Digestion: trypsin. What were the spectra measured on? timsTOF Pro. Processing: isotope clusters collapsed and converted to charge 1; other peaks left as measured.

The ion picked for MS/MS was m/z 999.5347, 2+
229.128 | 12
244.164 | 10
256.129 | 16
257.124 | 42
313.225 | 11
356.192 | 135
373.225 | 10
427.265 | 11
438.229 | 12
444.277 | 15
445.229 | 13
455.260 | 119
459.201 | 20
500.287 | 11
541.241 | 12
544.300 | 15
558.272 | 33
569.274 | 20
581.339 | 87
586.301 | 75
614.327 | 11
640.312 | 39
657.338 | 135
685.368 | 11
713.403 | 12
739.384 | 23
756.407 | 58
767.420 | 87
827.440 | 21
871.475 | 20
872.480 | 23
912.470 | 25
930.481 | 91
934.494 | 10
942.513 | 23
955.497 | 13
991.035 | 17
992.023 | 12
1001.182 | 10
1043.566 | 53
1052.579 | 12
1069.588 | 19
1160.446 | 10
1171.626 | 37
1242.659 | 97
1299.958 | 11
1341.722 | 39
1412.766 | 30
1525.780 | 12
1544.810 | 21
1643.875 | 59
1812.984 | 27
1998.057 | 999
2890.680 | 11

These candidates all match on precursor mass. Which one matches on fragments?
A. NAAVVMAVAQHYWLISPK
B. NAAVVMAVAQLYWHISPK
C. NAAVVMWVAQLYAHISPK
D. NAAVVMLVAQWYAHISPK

Best fit: B

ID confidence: 0.99
Interpreted peaks:
  229.128 a3
  244.164 y2
  257.124 b3
  356.192 b4
  427.265 a5
  438.229 b5-17
  444.277 y4
  455.260 b5
  569.274 b6-17
  581.339 y5
  586.301 b6
  640.312 b7-17
  657.338 b7
  739.384 b8-17
  756.407 b8
  767.420 y6
  827.440 b9
  871.475 y15^2+
  912.470 y7-18
  930.481 y7
  942.513 y17^2+
  955.497 b10
  1043.566 y8
  1171.626 y9
  1242.659 y10
  1341.722 y11
  1412.766 y12
  1812.984 y16
  1998.057 p